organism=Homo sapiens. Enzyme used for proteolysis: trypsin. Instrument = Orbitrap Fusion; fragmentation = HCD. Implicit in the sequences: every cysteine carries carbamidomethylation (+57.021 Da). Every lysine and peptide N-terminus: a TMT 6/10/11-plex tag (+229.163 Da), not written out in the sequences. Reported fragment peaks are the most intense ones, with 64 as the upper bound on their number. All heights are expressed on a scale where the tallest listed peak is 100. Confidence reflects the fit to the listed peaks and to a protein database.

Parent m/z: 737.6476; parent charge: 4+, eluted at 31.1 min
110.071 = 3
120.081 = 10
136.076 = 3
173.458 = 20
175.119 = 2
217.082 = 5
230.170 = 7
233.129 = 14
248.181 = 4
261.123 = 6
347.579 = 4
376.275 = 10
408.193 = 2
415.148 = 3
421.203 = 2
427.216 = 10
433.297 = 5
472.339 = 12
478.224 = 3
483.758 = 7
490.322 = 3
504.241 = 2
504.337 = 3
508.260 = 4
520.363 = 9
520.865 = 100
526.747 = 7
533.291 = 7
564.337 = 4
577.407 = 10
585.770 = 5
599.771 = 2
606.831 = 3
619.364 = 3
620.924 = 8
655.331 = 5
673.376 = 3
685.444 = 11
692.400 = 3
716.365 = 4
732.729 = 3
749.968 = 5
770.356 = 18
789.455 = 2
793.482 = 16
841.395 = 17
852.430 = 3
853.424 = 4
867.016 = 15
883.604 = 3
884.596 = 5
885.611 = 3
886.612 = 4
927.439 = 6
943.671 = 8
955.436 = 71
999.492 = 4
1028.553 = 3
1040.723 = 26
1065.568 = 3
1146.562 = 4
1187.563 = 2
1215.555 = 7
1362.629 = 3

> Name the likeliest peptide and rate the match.
#1 DYFDANPYFSEESLPPIKK (near certain)

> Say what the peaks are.
  120.081 immonium F
  136.076 immonium Y
  217.082 int SE
  230.170 whole tag
  233.129 int PY-CO
  261.123 int PY
  347.579 y5³⁺
  376.275 y1
  408.193 int PYF
  427.216 int ESLP
  472.339 y4²⁺
  508.260 b2
  520.865 y5²⁺
  577.407 y6²⁺
  620.924 y7²⁺
  655.331 b3
  685.444 y8²⁺
  749.968 y9²⁺
  770.356 b4
  793.482 y10²⁺
  841.395 b5
  867.016 y11²⁺
  927.439 a6
  943.671 y4
  955.436 b6
  1040.723 y5
  1187.563 a8
  1215.555 b8
  1362.629 b9
Probable co-eluting peptide: LEDEHLVFFCQMGK [z=3] - y2 433.297, y3 564.337, y4 692.400, b4 716.365, y5 852.430, b5 853.424, y6 999.492, y7 1146.562